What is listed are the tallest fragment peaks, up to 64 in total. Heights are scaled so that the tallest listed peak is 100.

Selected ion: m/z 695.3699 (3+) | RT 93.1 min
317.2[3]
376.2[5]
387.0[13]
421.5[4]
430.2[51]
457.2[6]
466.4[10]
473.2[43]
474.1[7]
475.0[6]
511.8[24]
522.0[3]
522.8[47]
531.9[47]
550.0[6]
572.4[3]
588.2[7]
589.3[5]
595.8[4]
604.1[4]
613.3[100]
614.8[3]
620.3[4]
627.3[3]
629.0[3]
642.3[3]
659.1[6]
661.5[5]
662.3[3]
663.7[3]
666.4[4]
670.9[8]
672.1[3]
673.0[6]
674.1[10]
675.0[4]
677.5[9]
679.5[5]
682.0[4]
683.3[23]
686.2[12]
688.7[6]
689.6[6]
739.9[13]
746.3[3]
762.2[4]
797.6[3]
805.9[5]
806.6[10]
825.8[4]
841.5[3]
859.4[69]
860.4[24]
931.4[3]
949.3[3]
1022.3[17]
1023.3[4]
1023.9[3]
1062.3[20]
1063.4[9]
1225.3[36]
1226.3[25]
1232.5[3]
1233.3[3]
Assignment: (tmt)-SPPSYSTLYPSSDPK(tmt)
Assignment confidence: 0.99
Mods: a TMT 6/10/11-plex tag on the N-terminus and a TMT 6/10/11-plex tag on K15; Formula: C89[13C]8H148N18[15N]2O30; Calculated monoisotopic mass: 2083.0879 Da; Error: -0.0 ppm; Explained intensity: 63%; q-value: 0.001; Protein's organism: Mus musculus; Observed mass: 2083.088 Da
Peaks accounted for: 376.2 y1, 473.2 y2, 588.2 y3, 859.4 y6, 430.2 y6(2+), 1022.3 y7, 511.8 y7(2+), 317.2 b1, 949.3 b7, 1062.3 b8, 531.9 b8(2+), 613.3 b9(2+), 806.6 b13(2+), 931.4 b7-H2O, 522.8 b8-H2O(2+), 739.9 b12-H2O(2+), 474.1 y2 iso1, 860.4 y6 iso1, 1023.3 y7 iso1, 1063.4 b8 iso1

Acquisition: The study covers Homo sapiens and Mus musculus. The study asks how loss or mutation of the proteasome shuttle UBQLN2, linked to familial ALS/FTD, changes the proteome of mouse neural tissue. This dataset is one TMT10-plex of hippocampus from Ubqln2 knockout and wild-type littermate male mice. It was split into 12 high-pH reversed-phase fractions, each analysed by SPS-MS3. Conditions of this sample: material: hippocampus; tmt channels: Ubqln2 knockout and wild type littermates mixed; method: TMT10-plex SPS-MS3, Orbitrap Fusion; fraction: 7. The enzyme used for digestion was trypsin. Which fragmentation method? CID. Expect fragment mass errors of up to 0.5 m/z.